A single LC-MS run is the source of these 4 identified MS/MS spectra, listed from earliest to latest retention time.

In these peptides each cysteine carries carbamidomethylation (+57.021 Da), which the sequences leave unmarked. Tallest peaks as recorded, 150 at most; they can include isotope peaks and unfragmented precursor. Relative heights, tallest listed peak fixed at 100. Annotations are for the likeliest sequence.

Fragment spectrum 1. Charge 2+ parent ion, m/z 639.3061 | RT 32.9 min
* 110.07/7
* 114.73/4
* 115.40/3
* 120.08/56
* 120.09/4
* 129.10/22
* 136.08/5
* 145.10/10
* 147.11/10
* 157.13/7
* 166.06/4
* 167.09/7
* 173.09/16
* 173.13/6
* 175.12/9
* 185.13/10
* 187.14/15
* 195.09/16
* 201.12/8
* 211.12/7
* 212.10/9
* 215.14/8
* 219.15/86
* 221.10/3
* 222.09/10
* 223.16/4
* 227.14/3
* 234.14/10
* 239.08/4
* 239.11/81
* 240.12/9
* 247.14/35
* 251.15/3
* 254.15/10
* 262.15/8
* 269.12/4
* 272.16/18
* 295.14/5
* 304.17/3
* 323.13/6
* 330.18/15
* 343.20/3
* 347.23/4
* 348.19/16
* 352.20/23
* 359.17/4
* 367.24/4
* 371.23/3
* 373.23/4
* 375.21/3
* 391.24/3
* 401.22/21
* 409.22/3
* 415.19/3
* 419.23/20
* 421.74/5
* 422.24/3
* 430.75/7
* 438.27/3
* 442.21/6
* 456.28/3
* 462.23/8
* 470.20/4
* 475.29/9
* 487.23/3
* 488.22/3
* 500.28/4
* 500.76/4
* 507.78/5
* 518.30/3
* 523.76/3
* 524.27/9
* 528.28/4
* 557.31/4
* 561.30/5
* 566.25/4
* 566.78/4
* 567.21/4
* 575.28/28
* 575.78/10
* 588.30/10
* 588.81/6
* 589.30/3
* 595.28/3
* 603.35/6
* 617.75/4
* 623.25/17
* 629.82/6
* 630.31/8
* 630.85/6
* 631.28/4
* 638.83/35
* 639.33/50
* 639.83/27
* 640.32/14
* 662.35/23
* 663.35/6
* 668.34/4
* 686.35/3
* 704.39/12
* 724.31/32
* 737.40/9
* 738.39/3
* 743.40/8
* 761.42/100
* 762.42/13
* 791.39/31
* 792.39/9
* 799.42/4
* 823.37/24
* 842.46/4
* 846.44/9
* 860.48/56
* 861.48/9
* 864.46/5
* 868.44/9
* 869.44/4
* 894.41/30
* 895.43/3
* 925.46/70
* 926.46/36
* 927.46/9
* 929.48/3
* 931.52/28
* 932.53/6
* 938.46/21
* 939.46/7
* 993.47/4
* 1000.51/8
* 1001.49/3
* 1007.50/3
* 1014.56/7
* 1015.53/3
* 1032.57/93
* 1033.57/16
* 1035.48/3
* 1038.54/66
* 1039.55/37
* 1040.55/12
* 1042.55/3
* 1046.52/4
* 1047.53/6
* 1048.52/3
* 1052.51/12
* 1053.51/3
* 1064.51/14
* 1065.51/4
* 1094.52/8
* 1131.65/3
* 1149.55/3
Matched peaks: 120.08 (Imm-F) | 791.39 (y7) | 575.28 (y10^2) | 662.35 (y6) | 938.46 (y8) | 1052.51 (y9) | 575.78 (y10^2 13C) | 175.12 (y1) | 792.39 (y7 13C) | 462.23 (y4) | 630.31 (parent-18^2) | 262.15 (y2) | 939.46 (y8 13C) | 323.13 (b4-17) | 663.35 (y6 13C) | 561.30 (y5) | 470.20 (b5-17) | 1149.55 (y10) | 1053.51 (y9 13C) | 595.28 (y11-17^2) | 1035.48 (y9-17) | 487.23 (b5)
Putative peptide: AGPNFETVAESR [0.90]

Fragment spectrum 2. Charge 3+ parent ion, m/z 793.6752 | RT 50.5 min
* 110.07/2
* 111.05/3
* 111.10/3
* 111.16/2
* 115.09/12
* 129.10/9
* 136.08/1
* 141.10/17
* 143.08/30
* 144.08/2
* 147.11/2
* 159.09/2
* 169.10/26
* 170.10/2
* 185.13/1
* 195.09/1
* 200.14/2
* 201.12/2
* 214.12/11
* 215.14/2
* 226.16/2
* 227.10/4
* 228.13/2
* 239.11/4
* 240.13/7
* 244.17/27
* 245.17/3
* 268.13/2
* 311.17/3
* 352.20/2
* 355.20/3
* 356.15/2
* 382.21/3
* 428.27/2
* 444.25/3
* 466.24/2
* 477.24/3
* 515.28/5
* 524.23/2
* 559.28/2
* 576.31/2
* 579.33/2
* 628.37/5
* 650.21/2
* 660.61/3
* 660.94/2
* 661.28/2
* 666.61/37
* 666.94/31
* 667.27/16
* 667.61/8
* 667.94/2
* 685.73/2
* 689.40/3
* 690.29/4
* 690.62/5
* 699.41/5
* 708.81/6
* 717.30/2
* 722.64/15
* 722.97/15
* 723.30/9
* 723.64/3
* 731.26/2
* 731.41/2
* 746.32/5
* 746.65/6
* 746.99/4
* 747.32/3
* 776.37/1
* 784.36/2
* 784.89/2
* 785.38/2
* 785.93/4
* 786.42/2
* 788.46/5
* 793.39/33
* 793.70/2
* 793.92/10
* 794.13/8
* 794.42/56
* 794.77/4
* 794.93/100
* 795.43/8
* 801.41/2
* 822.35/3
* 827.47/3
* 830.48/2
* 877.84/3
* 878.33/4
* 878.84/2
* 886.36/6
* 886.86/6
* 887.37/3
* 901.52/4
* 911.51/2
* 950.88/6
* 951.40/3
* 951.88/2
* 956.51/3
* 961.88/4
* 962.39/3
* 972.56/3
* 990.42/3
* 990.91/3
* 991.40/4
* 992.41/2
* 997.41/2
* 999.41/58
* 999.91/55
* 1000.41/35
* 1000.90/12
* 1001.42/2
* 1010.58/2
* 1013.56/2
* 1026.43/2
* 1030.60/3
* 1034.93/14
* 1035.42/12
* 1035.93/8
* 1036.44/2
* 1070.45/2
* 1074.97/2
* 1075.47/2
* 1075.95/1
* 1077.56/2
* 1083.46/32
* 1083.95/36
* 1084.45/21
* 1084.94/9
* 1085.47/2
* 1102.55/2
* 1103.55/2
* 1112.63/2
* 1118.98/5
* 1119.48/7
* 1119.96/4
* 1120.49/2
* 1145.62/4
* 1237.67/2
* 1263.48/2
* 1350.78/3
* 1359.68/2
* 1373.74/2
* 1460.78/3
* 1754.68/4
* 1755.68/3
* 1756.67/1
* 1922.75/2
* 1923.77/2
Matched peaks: 999.41 (y17^2) | 999.91 (y17^2 13C) | 1000.41 (y17^2 13C2) | 1083.46 (y19^2) | 143.08 (b2) | 244.17 (y2) | 169.10 (int(AP)) | 141.10 (int(AP-28)) | 722.64 (y19^3) | 722.97 (y19^3 13C) | 1034.93 (y18^2) | 1000.90 (y17^2 13C3) | 115.09 (a2) | 1035.42 (y18^2 13C) | 214.12 (b3) | 723.30 (y19^3 13C2) | 129.10 (y1-18) | 1035.93 (y18^2 13C2) | 240.13 (int(AAP)) | 1119.48 (y20^2 13C) | 950.88 (y16^2) | 886.36 (y15^2) | 886.86 (y15^2 13C) | 1118.98 (y20^2) | 746.32 (y13^2) | 628.37 (y6) | 699.41 (y7) | 515.28 (y5) | 878.33 (y15-17^2 13C) | 227.10 (int(PE)) | 1754.68 (y15-17) | 877.84 (y15-17^2) | 723.64 (y19^3 13C3) | 311.17 (b4) | 382.21 (b5) | 355.20 (y3-18) | 1755.68 (y15-17 13C) | 887.37 (y15^2 13C2) | 444.25 (y4) | 990.91 (y17-18^2 13C) | 956.51 (y9) | 827.47 (y8) | 990.42 (y17-18^2) | 245.17 (y2 13C) | 226.16 (y2-18) | 147.11 (y1) | 878.84 (y15-17^2 13C2) | 144.08 (b2 13C) | 1263.48 (b12) | 1026.43 (y18-17^2) | 170.10 (int(AP) 13C) | 524.23 (int(PAPEE)) | 1756.67 (y15-17 13C2) | 185.13 (int(AL))
Putative peptide: AAAPAPEEEMDECEQALAAEPK, carrying a sodium ion in place of a proton (+21.982 Da) at an undetermined site [0.90]

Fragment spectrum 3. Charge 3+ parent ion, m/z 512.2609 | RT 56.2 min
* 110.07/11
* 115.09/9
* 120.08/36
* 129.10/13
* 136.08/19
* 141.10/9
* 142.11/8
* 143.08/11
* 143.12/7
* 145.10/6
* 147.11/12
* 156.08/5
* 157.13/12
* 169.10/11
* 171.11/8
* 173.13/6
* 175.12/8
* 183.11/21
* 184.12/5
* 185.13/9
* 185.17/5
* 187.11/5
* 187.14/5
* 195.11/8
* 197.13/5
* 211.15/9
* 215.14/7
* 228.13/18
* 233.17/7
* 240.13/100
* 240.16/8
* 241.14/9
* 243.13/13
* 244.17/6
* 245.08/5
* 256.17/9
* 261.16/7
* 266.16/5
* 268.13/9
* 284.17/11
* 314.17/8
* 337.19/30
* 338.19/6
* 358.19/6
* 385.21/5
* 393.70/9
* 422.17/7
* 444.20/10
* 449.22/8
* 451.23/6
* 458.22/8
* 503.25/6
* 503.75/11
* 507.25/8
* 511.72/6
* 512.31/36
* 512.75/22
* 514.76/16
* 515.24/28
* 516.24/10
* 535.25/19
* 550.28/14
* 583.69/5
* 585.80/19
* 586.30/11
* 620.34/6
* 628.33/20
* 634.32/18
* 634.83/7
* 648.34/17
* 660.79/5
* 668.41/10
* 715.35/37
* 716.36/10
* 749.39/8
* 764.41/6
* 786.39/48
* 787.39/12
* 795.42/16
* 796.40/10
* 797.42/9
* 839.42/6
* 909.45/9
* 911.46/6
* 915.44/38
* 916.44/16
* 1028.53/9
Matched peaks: 240.13 (a3) | 786.39 (y7) | 915.44 (y8) | 715.35 (y6) | 515.24 (y4) | 628.33 (y5) | 585.80 (y11^2) | 634.32 (y12^2) | 916.44 (y8 13C) | 514.76 (y9^2) | 550.28 (y10^2) | 243.13 (int(LE)) | 129.10 (y1-18) | 147.11 (y1) | 157.13 (int(AL-28)) | 143.08 (int(AA)) | 284.17 (y2) | 586.30 (y11^2 13C) | 110.07 (Imm-H) | 169.10 (int(PA)) | 516.24 (y4 13C) | 444.20 (y3) | 393.70 (y7^2) | 256.17 (int(AAL)) | 141.10 (int(PA-28)) | 1028.53 (y9) | 185.13 (int(AL)) | 115.09 (int(AA-28)) | 268.13 (b3) | 241.14 (a3 13C) | 211.15 (int(LP)) | 507.25 (b6) | 458.22 (y8^2) | 449.22 (y8-18^2) | 749.39 (b8) | 314.17 (int(ALE)) | 215.14 (int(LE-28)) | 634.83 (y12^2 13C) | 620.34 (b7) | 358.19 (y6^2) | 385.21 (int(AALE))
Putative peptide: GD[Dehydrated]LPAALEASIACHK [0.85]

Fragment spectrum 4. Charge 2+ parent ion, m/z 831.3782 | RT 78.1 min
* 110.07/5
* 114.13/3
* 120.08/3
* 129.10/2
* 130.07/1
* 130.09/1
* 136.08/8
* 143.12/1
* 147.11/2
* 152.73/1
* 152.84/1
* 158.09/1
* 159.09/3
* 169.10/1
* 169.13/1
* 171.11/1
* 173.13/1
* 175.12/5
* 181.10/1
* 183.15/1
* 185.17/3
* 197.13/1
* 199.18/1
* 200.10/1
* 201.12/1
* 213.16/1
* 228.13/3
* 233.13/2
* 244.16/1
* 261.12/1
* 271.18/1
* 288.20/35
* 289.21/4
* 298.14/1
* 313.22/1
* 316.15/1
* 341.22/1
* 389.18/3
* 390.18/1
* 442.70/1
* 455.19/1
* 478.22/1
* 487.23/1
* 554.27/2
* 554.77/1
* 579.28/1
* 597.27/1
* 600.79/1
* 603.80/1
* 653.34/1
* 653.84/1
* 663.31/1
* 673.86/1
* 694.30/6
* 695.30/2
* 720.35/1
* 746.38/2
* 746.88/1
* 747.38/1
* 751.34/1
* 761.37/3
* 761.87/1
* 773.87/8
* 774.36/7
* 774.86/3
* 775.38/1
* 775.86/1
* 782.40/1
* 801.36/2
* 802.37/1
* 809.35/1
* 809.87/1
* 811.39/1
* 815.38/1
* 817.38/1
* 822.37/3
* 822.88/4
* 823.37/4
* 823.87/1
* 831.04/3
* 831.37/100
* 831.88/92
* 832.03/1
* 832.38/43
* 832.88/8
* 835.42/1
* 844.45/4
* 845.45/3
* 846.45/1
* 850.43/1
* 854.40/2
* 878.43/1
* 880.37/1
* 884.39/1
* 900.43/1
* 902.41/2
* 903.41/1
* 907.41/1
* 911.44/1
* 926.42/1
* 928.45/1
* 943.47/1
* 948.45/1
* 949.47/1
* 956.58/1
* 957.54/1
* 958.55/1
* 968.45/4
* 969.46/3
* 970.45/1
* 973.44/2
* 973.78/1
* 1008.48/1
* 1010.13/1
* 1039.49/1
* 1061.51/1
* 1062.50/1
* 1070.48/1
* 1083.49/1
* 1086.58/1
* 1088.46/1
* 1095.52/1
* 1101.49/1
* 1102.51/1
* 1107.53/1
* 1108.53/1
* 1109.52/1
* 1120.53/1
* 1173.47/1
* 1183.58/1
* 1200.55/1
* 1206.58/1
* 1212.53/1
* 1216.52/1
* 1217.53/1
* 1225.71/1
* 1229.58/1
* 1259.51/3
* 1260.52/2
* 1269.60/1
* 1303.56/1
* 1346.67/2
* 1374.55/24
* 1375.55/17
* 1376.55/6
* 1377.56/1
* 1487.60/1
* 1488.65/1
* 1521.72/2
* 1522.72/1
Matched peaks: 831.37 (parent^2) | 831.88 (parent^2 13C) | 832.38 (parent^2 13C2) | 288.20 (y2) | 1374.55 (b12) | 1375.55 (b12 13C) | 832.88 (parent^2 13C3) | 694.30 (b6) | 1376.55 (b12 13C2) | 175.12 (y1) | 289.21 (y2 13C) | 968.45 (y8) | 822.88 (parent-17^2) | 822.37 (parent-18^2) | 969.46 (y8 13C) | 120.08 (Imm-F) | 1259.51 (b11) | 1260.52 (b11 13C) | 911.44 (y7) | 173.13 (int(SL-28)) | 201.12 (int(SL)) | 970.45 (y8 13C2) | 1083.49 (y9) | 1377.56 (b12 13C3) | 597.27 (y10-18^2) | 880.37 (b8) | 782.40 (y6) | 271.18 (y2-17) | 158.09 (y1-17) | 579.28 (b5)
Putative peptide: DSLLQDGEFTMDLR with a sodium ion in place of a proton (+21.982 Da); the site is not settled [0.90]

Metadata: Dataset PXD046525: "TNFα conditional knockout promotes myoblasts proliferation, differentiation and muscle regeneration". Sample: Mus musculus. The sample: material: primary myoblasts; genotype: floxed control (Tnf flox); time: 2 days differentiation; extract: cytoplasmic protein fraction. Enzymatic digestion was performed using trypsin. These are HCD spectra acquired on Orbitrap Exploris 480.